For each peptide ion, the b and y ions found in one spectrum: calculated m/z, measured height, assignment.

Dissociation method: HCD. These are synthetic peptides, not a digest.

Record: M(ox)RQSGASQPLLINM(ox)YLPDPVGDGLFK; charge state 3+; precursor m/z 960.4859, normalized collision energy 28
147.113[3][y1+] 294.181[5][y2+] 407.265[2][y3+] 416.732[2][y8++] 431.695[8][b8++]
432.202[4][b3+] 464.287[11][y4+] 480.222[15][b9++] 519.234[2][b4+] 522.772[12][y10++]
536.764[16][b10++] 579.314[7][y5+] 593.306[12][b11++] 636.335[15][y6+] 647.293[6][b6+]
649.848[5][b12++] 706.869[4][b13++] 734.325[5][b7+] 780.387[22][b14++] 791.385[1][y14++]
832.456[57][y8+] 847.927[2][y15++] 861.919[5][b15++] 862.384[46][b8+] 918.461[3][b16++]
947.483[5][y9+] 961.011[27][y17++] 1009.537[6][y18++] 1044.536[100][y10+] 1072.520[15][b10+]
1157.620[22][y11+] 1185.604[19][b11+] 1298.688[17][b12+] 1320.683[13][y12+] 1412.731[4][b13+]
1467.719[4][y13+] 1559.767[2][b14+] 1581.762[7][y14+] 1694.846[3][y15+]

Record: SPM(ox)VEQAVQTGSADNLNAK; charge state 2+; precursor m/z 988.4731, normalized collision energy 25
332.193[20][y3+] 431.196[20][b4+] 559.320[20][y5+] 560.238[60][b5+] 688.297[40][b6+]
759.334[60][b7+] 858.403[80][b8+] 889.437[60][y9+] 986.461[40][b9+] 990.485[100][y10+]
1087.509[40][b10+] 1118.544[100][y11+] 1217.612[80][y12+] 1288.649[60][y13+] 1416.708[40][y14+]
1545.750[40][y15+]

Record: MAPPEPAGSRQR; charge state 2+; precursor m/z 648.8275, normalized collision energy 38
175.119[11][y1+] 203.085[6][b2+] 300.138[4][b3+] 303.178[3][y2+] 386.215[40][y7++]
450.736[5][y8++] 499.262[34][y9++] 547.789[100][y10++] 583.307[10][y11++] 771.422[22][y7+]
900.465[4][y8+] 997.517[17][y9+] 1094.570[5][y10+] 1122.536[1][b11+]

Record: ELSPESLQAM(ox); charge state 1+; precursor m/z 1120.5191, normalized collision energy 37
166.053[100][y1+] 237.090[76][y2+] 243.134[27][b2+] 330.166[23][b3+] 365.149[27][y3+]
427.219[52][b4+] 478.233[14][y4+] 556.261[13][b5+] 643.293[11][b6+] 756.377[3][b7+]
791.360[6][y7+]

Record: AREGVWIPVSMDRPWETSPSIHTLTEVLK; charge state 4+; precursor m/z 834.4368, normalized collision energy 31
147.113[73][y1+] 260.197[54][y2+] 350.182[15][b6++] 359.265[15][y3+] 406.724[19][b7++]
470.777[69][y8++] 513.278[27][b5+] 589.356[19][y5+] 619.361[35][y11++] 665.362[8][y17+++]
699.357[100][b6+] 702.440[27][y6+] 749.385[15][b13++] 803.487[88][y7+] 809.418[12][y21+++]
812.441[100][b7+] 841.769[19][y22+++] 844.753[27][b22+++] 878.436[31][b23+++] 890.951[8][b15++]
916.130[15][b24+++] 940.546[58][y8+] 949.813[15][b25+++] 955.473[31][b16++] 992.827[46][b26+++]
1005.996[15][b17++] 1036.534[15][y27+++] 1049.512[58][b18++] 1141.555[42][b20++] 1164.089[15][y20++]
1198.097[69][b21++] 1213.623[12][y21++] 1237.715[12][y11+] 1262.149[46][y22++] 1341.662[23][b12+]

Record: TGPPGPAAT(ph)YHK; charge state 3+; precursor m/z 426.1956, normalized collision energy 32
147.113[98][y1+] 159.076[100][b2+] 256.129[17][b3+] 284.172[70][y2+] 410.203[87][b5+]
434.192[24][y7++] 447.235[57][y3+] 559.755[14][y10++] 867.376[20][y7+] 1021.450[18][y9+]

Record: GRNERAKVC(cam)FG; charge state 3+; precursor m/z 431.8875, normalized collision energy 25
223.108[100][y2+] 406.728[40][b7++] 419.224[20][y7++] 456.262[80][b8++] 536.277[100][b9++]

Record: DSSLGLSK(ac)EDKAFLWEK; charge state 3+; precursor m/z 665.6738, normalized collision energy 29
147.113[8][y1+] 203.066[11][b2+] 276.155[8][y2+] 290.098[9][b3+] 460.204[3][b5+]
462.235[9][y3+] 575.319[5][y4+] 668.351[6][y10++] 711.867[32][y11++] 722.387[4][y5+]
768.409[16][y12++] 793.424[4][y6+] 796.920[100][y13++] 853.462[24][y14++] 896.978[23][y15++]
921.519[3][y7+] 1036.546[3][y8+] 1165.589[5][y9+] 1422.726[2][y11+]

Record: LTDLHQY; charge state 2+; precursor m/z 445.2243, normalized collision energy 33
182.081[19][y1+] 215.139[33][b2+] 310.140[30][y2+] 330.166[7][b3+] 388.682[2][y6++]
447.199[100][y3+] 560.283[60][y4+] 580.309[2][b5+] 675.310[59][y5+] 776.357[79][y6+]

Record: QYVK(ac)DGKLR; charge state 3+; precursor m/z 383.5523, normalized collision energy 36
175.119[52][y1+] 208.653[4][y3++] 237.163[25][y4++] 288.203[76][y2+] 292.129[2][b2+]
294.677[6][y5++] 379.730[47][y6++] 416.298[13][y3+] 429.264[9][y7++] 473.319[97][y4+]
588.346[100][y5+] 758.452[38][y6+] 857.520[3][y7+]

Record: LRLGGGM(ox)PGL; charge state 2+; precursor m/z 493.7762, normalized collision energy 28
132.102[2][y1+] 189.123[1][y2+] 270.192[2][b2+] 286.176[79][y3+] 351.192[15][b7++]
399.718[2][b8++] 428.229[7][b9++] 554.341[9][b6+] 701.376[100][b7+] 855.451[8][b9+]
873.461[2][y9+]